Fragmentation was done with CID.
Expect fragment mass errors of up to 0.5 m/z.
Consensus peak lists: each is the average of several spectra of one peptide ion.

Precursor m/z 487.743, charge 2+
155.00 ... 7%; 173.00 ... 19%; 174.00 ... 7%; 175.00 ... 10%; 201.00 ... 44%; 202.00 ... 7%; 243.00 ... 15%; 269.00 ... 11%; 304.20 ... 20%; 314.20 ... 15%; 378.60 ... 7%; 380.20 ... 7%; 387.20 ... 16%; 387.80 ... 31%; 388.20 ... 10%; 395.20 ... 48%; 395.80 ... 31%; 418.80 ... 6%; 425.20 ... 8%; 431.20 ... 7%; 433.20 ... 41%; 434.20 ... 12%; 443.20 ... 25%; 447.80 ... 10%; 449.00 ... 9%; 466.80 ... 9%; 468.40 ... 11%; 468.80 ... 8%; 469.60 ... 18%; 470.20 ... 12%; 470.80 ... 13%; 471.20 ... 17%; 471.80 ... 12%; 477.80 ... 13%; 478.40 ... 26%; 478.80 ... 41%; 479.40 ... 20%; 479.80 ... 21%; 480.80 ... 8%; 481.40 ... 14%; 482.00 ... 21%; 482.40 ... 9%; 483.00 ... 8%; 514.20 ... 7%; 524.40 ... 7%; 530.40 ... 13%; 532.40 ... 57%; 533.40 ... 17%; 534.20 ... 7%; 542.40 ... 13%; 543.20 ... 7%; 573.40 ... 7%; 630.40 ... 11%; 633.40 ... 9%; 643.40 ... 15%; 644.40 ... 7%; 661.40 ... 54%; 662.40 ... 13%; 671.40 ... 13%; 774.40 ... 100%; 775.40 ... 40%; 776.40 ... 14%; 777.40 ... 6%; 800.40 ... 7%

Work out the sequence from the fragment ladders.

The 2+ precursor at m/z 487.743 corresponds to a neutral mass of 973.471 Da.

y-ion series, C-terminus onward, starting at 19.018 (water plus a proton):
y1 175.00: +155.98 = R
y2 304.20: +129.20 = E
y3 433.20: +129.00 = E
y4 532.40: +99.20 = V
y5 661.40: +129.00 = E
y6 774.40: +113.00 = L/I
Between the last y ion and the whole peptide (MH+): 200.08 = a gap consistent with A + E, or C + P, or L/I + S, or T + V

Beginning at a proton (1.007), read the b ions from the N-terminus:
b2 201.00: +199.99 = a gap consistent with A + E, or C + P, or L/I + S, or T + V
b3 314.20: +113.20 = L/I
b4 443.20: +129.00 = E
b5 542.40: +99.20 = V
b6 671.40: +129.00 = E
b7 800.40: +129.00 = E
Step from the final b ion to the whole peptide (MH+ - H2O): 156.07 = R

These steps get as far as [199.99]LEVEER, leaving the gaps open. Mass does not tell L from I, so L stands for either.

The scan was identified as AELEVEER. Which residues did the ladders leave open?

199.99: AE, 200.080 by calculation
Total: 973.472 Da calculated, 973.471 Da from the precursor.

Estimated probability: 99%
Explained peaks: y1 = 175.00, y2 = 304.20, y3 = 433.20, y4 = 532.40, y5 = 661.40, y6 = 774.40, y6^2 = 387.80, b2 = 201.00, b3 = 314.20, b4 = 443.20, b5 = 542.40, b6 = 671.40, b7 = 800.40, y4-H2O = 514.20, b4-H2O = 425.20, b5-H2O = 524.40, precursor-H2O^2 = 478.80, y3 M+1 = 434.20, y4 M+1 = 533.40, y5 M+1 = 662.40, y6 M+1 = 775.40